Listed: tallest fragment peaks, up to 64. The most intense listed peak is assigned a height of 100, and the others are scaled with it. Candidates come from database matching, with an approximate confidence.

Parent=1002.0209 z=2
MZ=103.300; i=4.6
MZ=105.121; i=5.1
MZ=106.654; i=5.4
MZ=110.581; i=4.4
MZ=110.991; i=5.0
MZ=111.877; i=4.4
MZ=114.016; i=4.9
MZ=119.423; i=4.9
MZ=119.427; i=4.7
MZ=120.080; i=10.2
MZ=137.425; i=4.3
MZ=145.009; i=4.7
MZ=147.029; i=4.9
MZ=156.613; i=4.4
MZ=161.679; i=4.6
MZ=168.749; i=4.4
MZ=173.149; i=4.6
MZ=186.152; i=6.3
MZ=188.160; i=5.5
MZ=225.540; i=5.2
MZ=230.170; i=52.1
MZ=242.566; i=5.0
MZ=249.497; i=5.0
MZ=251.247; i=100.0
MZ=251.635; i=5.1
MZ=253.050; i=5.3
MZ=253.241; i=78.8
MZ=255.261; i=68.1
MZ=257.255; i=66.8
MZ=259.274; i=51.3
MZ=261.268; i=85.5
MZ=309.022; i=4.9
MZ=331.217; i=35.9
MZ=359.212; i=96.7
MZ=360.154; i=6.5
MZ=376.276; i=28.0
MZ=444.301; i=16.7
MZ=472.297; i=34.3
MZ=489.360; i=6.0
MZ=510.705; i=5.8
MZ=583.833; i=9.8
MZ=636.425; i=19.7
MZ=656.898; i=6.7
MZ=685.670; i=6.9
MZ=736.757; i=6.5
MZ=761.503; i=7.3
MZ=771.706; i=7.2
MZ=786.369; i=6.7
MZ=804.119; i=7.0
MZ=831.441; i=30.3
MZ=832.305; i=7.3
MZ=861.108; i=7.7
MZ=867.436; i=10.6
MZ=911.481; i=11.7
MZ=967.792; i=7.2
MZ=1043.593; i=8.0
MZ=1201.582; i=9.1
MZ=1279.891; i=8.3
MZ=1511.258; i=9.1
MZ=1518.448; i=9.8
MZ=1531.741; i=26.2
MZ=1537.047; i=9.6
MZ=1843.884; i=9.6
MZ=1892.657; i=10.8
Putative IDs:
#1 [TMT6plex]-EIPFDFNC[Carbamidomethyl]DFIK[TMT6plex] (confidence 0.99)
Modifications: a TMT 6/10/11-plex tag on the N-terminus, carbamidomethylation on C8 and a TMT 6/10/11-plex tag on K12 | Molecular formula: C88[13C]8H141N17[15N]2O25S | Monoisotopic mass: 2002.0276 Da | Precursor error: -0.2 ppm | Protein: dolichyl-diphosphooligosaccharide--protein glycotransferase (MGAL_10B040928, A0A8B6GD52) | Measured neutral mass: 2002.027 Da | Stretches of unproven order: P3-D5, F6-N7, C8-D9
Interpreted peaks: 376.276 -> y(1); 489.360 -> y(2); 636.425 -> y(3); 911.481 -> y(5); 1531.741 -> y(10); 359.212 -> b(1); 472.297 -> b(2); 831.441 -> b(5); 331.217 -> a(1); 444.301 -> a(2); 360.154 -> internal PFD; 120.080 -> immonium F; 230.170 -> cleaved tag

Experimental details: The sample comes from Mytilus galloprovincialis. The enzyme used for digestion was trypsin. The instrument used was LTQ Orbitrap Elite.